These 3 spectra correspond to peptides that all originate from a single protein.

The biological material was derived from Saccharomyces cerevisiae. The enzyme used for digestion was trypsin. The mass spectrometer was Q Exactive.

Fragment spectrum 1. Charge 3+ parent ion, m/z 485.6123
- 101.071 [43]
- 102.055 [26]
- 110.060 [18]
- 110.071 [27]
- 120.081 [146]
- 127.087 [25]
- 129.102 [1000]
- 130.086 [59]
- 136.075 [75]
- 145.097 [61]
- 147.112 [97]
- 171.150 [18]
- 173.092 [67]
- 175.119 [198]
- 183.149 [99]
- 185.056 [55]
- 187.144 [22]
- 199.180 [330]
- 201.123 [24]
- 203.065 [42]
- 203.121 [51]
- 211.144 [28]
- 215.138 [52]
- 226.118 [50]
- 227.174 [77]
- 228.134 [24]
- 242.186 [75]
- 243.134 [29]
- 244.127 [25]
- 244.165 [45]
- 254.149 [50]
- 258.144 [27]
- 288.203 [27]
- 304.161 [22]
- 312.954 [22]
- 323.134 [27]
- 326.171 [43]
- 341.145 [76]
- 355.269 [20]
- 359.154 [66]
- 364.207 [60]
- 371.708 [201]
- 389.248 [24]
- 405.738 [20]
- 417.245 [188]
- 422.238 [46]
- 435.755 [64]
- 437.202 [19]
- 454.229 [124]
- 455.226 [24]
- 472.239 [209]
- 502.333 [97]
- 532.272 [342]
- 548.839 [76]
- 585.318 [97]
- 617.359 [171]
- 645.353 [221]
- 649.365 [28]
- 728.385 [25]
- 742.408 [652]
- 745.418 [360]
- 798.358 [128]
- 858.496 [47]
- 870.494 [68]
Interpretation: DDKLLKPLDLER
Reliability: very high
Fragment ions: imm E 102.055, y1+ 175.119, int(PL-CO) 183.149, int(LL-CO) 199.180, a2+ 203.065, int(PL) 211.144, int(LE-CO) 215.138, int(LL) 227.174, int(KL) 242.186, int(LE) 243.134, int(DK) 244.127, y2+ 304.161, int(PLD) 326.171, b3-H2O+ 341.145, int(KLL) 355.269, b3+ 359.154, y6++ 371.708, b7++ 405.738, y3+ 417.245, y7++ 435.755, b4-H2O+ 454.229, b4+ 472.239, y4+ 532.272, y9++ 548.839, b5+ 585.318, y5+ 645.353, y6+ 742.408, y7+ 870.494

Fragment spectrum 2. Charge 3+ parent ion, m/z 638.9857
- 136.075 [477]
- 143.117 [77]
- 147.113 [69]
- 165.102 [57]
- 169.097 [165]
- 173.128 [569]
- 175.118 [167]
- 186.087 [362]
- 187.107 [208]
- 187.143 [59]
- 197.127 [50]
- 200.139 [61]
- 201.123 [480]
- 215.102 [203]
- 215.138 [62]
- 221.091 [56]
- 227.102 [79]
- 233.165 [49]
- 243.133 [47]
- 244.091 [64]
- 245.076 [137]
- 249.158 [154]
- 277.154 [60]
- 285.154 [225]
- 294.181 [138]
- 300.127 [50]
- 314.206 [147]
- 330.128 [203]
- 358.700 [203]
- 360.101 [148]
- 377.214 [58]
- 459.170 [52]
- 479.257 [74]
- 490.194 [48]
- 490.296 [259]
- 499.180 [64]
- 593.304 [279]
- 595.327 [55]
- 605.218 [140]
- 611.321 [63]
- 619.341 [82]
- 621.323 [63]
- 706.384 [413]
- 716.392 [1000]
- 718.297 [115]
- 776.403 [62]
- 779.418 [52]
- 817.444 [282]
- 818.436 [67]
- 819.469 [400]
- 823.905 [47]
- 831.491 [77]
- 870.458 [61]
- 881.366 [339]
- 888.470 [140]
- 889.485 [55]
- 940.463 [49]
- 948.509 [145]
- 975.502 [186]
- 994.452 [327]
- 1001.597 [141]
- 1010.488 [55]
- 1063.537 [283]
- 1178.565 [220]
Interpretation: SLIYGYDQSATPELTTR
Reliability: very high
Fragment ions: imm Y 136.075, a2+ 173.128, y1+ 175.118, b2+ 201.123, b3+ 314.206, y6++ 358.700, y3+ 377.214, y9-H2O++ 479.257, y4+ 490.296, int(YGYD) 499.180, y5+ 619.341, y6+ 716.392, y7+ 817.444, y8-H2O+ 870.458, y8+ 888.470, y9+ 975.502

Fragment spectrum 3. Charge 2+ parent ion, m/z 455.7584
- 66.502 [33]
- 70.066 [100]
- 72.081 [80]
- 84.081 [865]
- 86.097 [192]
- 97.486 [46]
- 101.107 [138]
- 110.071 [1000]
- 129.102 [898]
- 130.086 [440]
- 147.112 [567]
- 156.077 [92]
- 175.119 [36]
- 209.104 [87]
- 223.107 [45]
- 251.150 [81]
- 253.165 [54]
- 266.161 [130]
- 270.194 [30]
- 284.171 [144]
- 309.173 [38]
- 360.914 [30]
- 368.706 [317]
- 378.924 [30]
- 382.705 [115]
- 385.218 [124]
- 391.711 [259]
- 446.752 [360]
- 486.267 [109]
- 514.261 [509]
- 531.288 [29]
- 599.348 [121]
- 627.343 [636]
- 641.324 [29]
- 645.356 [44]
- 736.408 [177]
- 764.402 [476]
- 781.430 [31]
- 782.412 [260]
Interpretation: LRDELHK
Reliability: very high
Fragment ions: imm K-NH3 84.081, imm L/I 86.097, imm K 101.107, imm H 110.071, y1-H2O+ 129.102, y1-NH3+ 130.086, y1+ 147.112, int(LH) 251.150, b2-NH3+ 253.165, y2-H2O+ 266.161, b2+ 270.194, y2+ 284.171, b6++ 382.705, b3+ 385.218, precursor-H2O++ 446.752, a4+ 486.267, b4+ 514.261, a5+ 599.348, b5+ 627.343, y5+ 641.324, a6+ 736.408, b6+ 764.402

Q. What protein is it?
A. ERAD-associated E3 ubiquitin-protein ligase DOA10 (SSM4, P40318).

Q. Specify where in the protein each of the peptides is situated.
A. LRDELHK (12-18), SLIYGYDQSATPELTTR (173-189), DDKLLKPLDLER (916-927).

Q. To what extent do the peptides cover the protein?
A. Of the 1319 residues in the protein, the peptides cover 36, or 3%.